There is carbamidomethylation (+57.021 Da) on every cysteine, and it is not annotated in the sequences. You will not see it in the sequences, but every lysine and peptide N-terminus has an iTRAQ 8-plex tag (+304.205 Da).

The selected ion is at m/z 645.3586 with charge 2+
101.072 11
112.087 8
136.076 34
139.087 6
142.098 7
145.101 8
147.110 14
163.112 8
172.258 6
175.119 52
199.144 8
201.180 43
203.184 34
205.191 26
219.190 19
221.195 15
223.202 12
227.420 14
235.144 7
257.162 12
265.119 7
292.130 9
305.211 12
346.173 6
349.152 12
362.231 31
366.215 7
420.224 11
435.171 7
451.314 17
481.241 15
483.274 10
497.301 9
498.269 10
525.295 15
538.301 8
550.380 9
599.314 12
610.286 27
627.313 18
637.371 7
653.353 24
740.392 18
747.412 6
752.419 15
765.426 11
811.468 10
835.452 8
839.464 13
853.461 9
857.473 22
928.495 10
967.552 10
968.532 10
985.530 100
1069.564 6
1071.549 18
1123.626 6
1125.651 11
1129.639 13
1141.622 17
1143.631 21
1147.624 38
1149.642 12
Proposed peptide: GYQVTYVR
Estimated confidence: confident
Modified residues: only the fixed ones
Precursor mass error: -4.3 ppm
Explained intensity: 29%
Backbone bonds with an ion: 6 of 7
From protein: Receptor-type tyrosine-protein phosphatase F (PTPRF, A0A452EN77)
Residues: 743-750
Species: Capra hircus
Observed mass: 1288.703 Da
Annotation:
* 175.119 = y1
* 538.301 = y4
* 637.371 = y5
* 765.426 = y6
* 928.495 = y7
* 362.231 = b1
* 525.295 = b2
* 653.353 = b3
* 752.419 = b4
* 853.461 = b5
* 257.162 = y2-NH3
* 420.224 = y3-NH3
* 747.412 = y6-H2O
* 835.452 = b5-H2O
* 497.301 = a2
* 101.072 = immonium Q
* 112.087 = immonium R-NH3
* 136.076 = immonium Y
* 305.211 = intact tag

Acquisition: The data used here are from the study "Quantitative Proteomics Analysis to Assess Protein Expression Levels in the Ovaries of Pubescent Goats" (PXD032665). Taxon: Capra hircus. Digestion protease: trypsin. Data acquired on Q Exactive HF.